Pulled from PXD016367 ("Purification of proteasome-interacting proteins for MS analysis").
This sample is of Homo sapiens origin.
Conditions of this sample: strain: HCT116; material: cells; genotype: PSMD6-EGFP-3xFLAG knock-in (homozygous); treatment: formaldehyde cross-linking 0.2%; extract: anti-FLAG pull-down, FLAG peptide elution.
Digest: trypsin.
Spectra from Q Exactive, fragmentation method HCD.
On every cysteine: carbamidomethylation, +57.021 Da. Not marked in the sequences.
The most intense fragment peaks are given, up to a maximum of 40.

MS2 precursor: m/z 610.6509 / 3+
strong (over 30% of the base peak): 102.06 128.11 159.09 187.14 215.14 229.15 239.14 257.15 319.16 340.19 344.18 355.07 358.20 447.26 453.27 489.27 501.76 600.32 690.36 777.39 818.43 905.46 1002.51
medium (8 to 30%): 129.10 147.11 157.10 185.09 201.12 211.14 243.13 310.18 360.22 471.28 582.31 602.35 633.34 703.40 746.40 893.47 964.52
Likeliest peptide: [Acetyl]-TITLEVEPSDTIENVK
P(correct): 90%
Mods: acetylation on the N-terminus
Calculated monoisotopic mass: 1828.9306 Da
Precursor error: +0.2 ppm
Intensity explained: 66%
Measured neutral mass: 1828.931 Da
Assignments: imm(E) at 102.06 | y1-H2O at 129.10 | y1 at 147.11 | internal PS-CO at 157.10 | internal PS at 185.09 | internal IT-CO at 187.14 | internal IT at 215.14 | a2 at 229.15 | b2-H2O at 239.14 | internal LE at 243.13 | b2 at 257.15 | b3-H2O at 340.19 | internal TLE at 344.18 | b3 at 358.20 | y3 at 360.22 | b4-H2O at 453.27 | b4 at 471.28 | y4 at 489.27 | y9^2 at 501.76 | b5-H2O at 582.31 | b5 at 600.32 | y5 at 602.35 | y6 at 703.40 | y7 at 818.43 | y8 at 905.46 | y9 at 1002.51